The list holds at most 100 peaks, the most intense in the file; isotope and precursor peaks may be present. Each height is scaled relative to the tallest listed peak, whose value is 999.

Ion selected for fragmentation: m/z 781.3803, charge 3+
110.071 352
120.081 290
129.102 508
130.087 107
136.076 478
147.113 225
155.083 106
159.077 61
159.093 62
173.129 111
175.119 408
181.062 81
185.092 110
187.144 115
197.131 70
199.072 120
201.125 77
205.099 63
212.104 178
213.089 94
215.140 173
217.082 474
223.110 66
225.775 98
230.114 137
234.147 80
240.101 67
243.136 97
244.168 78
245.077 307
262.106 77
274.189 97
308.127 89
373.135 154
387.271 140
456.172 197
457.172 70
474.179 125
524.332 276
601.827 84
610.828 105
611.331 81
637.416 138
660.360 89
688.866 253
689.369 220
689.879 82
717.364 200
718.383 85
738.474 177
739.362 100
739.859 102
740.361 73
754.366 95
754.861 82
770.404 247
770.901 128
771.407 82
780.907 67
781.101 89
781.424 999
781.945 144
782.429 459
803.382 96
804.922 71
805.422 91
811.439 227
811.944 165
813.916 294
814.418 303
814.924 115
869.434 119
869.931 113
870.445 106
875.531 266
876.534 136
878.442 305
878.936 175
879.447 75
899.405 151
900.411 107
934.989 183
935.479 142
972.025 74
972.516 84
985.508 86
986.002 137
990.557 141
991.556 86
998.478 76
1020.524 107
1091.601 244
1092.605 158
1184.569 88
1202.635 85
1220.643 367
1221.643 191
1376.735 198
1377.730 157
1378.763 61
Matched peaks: y1 175.119; y2 274.189; y3 387.271; y4 524.332; y5 637.416; y6 738.474; y7 875.531; y8 990.557; y9 1091.601; y10 1220.643; y10++ 610.828; y11++ 660.360; y12 1376.735; y12++ 688.866; y13++ 770.404; y14++ 813.916; y15++ 878.442; y16++ 934.989; y17++ 985.508; b2 245.077; b3 373.135; b4 474.179; y10-H2O 1202.635; y10-H2O++ 601.827; y14-H2O++ 804.922; y15-H2O++ 869.434; b4-H2O 456.172; a2 217.082; int. TL-CO 187.144; int. TL-H2O 197.131; int. QT-H2O 212.104; int. TL 215.140; int. QT 230.114; int. LE 243.136; int. SYG 308.127; Imm-H 110.071; Imm-Y 136.076; b4-H2O iso1 457.172; y10++ iso1 611.331; y12++ iso1 689.369; y13++ iso1 770.901; y13++ iso2 771.407; y14-H2O++ iso1 805.422; y14++ iso1 814.418; y14++ iso2 814.924; y15-H2O++ iso1 869.931; y7 iso1 876.534; y15++ iso1 878.936; y17++ iso1 986.002; y8 iso1 991.556; y9 iso1 1092.605; y10 iso1 1221.643; y12 iso1 1377.730
Peptide call: DEQTLESYGVETDHTIHLVR, high, 99%
Mods: none
Precursor error: +0.2 ppm
Intensity explained: 59%
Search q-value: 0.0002
Residues the ladder does not order: D1-E2

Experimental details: The biological source of the sample is Triticum aestivum. Experimental condition: material: protoplasts; genotype: transient expression of TaSGT1-GFP; treatment: bait TaSGT1-GFP; time: 16 h after transfection; extract: immunoprecipitation eluate. Proteolysis: trypsin. Fragmentation type: HCD.